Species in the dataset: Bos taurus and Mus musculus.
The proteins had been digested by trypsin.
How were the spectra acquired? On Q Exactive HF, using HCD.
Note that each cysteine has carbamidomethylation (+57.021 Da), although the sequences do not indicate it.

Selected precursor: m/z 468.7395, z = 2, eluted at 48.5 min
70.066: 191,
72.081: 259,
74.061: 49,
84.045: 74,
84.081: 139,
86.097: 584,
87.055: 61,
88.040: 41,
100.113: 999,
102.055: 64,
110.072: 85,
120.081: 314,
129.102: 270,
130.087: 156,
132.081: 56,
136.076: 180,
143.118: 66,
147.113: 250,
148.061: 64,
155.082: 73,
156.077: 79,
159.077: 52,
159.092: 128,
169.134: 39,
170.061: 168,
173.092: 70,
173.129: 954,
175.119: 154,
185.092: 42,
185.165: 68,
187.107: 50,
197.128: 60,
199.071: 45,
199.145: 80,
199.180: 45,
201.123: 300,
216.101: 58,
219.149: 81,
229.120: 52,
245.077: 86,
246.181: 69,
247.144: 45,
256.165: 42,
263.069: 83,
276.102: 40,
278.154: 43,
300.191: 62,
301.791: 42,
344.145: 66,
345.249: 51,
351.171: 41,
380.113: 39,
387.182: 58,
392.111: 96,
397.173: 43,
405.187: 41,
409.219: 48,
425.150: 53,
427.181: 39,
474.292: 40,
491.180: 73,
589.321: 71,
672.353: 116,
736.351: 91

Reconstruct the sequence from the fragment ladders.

The precursor has m/z 468.7395 and charge 2+, which gives a neutral mass of 935.464 Da.

y series from the C-terminal end, starting value H2O + H+ (19.018):
y1 147.113: +128.095 = K
y2 246.181: +99.068 = V
y3 345.249: +99.068 = V
y4 474.292: +129.043 = E
y5 589.321: +115.029 = D
y6 736.351: +147.030 = M(+15.99)
What remains between the final y ion and the whole peptide (MH+)? 200.12 = possibly L/I + S, or T + V

Together the steps give [200.12]M[Oxidation]DEVVK, with each open stretch written as its mass.

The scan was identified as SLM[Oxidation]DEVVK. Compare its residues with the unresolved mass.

SL weighs 200.116, for the gap of 200.12.
Whole peptide: calculated 935.463 Da, measured 935.464.

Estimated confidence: 99%
Peak assignments: 72.08 immonium V, 84.05 immonium E-H2O, 84.08 immonium K-NH3, 86.10 immonium L/I, 88.04 immonium D, 102.06 immonium E, 129.10 y1-H2O, 130.09 y1-NH3, 147.11 y1, 173.13 a2, 201.12 b2, 246.18 y2, 344.15 DEV internal, 345.25 y3, 392.11 M[Oxidation]DE internal, 474.29 y4, 491.18 M[Oxidation]DEV internal, 589.32 y5, 672.35 y6-CH4SO, 736.35 y6